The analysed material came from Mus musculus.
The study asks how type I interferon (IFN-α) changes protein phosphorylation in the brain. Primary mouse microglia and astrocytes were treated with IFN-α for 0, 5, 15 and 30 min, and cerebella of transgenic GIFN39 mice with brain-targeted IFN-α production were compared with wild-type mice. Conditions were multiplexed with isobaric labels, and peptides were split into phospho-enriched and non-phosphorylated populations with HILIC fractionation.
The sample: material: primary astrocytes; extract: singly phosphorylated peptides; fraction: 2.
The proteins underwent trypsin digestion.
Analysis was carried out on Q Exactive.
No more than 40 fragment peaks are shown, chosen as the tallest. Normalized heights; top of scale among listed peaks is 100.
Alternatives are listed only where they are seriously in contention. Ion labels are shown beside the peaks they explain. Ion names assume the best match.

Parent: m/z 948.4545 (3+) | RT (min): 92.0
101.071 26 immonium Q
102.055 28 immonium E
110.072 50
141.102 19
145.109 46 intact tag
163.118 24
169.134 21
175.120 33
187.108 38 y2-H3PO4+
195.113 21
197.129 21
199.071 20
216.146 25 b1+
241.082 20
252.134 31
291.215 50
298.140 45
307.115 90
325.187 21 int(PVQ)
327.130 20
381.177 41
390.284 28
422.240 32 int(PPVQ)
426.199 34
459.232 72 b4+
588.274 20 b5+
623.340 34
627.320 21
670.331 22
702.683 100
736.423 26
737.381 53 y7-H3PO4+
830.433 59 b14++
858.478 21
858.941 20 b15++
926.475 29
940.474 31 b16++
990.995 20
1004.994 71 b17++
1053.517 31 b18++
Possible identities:
* [+144.1021]-AAGDETGAK[+144.1021]VERADGYEPPVQES[+79.9663]V, very likely, 90%
Molecular formula: C112[13C]6H188N31[15N]2O46P; Theoretical neutral mass: 2842.3266 Da; Cleavages seen: 8 of 23; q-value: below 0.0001; Measured neutral mass: 2842.342 Da